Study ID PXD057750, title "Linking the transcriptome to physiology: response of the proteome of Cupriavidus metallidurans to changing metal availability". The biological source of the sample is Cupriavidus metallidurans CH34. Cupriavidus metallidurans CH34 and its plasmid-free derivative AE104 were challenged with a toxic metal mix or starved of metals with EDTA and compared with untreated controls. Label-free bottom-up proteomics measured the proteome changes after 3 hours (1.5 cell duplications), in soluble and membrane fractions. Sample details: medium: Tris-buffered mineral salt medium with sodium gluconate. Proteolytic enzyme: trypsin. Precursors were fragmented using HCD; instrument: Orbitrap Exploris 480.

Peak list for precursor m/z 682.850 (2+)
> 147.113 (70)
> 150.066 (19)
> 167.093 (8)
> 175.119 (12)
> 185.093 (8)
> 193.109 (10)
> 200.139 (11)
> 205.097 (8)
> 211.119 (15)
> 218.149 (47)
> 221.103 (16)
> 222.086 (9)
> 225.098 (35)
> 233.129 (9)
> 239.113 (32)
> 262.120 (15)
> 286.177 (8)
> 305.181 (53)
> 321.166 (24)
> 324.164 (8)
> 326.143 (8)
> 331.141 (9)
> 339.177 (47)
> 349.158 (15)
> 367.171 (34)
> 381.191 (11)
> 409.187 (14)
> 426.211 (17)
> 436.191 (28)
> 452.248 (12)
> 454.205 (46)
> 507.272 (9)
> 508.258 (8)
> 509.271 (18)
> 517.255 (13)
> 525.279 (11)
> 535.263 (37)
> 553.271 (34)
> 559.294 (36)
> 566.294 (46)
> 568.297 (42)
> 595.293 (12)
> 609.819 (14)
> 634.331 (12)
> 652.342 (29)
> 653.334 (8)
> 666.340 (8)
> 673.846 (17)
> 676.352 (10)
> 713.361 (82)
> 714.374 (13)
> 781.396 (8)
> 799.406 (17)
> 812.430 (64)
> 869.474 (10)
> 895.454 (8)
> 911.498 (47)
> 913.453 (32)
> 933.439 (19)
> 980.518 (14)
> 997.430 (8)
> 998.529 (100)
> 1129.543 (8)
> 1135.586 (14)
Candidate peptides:
#1 GATHSVVFGGFSAK: near certain
Modifications: none; Elemental formula: C62H93N17O18; Monoisotopic mass: 1363.6884 Da; Intensity explained: 83%; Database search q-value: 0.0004; Protein: Acetyl-coenzyme A synthetase (acsA, Q1LL27); Protein positions: 162-175; Neutral mass: 1363.685 Da; Peptide ends: one end was not made by the enzyme
Fragment ions: y1 = 147.113, y2 = 218.149, y3 = 305.181, y4 = 452.248, y5 = 509.271, y6 = 566.294, y7 = 713.361, y8 = 812.430, y9 = 911.498, y10 = 998.529, y11 = 1135.586, y11++ = 568.297, b4 = 367.171, b5 = 454.205, b6 = 553.271, b7 = 652.342, b8 = 799.406, b10 = 913.453, y2-H2O = 200.139, y10-H2O = 980.518, y11-H2O++ = 559.294, y12-H2O++ = 609.819, b4-H2O = 349.158, b5-H2O = 436.191, b6-H2O = 535.263, b7-H2O = 634.331, b8-H2O = 781.396, b12-H2O = 1129.543, a4 = 339.177, a5 = 426.211, a6 = 525.279, parent-H2O++ = 673.846, internal FG = 205.097, internal TH-CO = 211.119, internal TH-H2O = 221.103, internal HS = 225.098, internal TH = 239.113, internal FGG = 262.120, internal SVV = 286.177, internal HSV = 324.164, internal THS = 326.143, internal FGGF = 409.187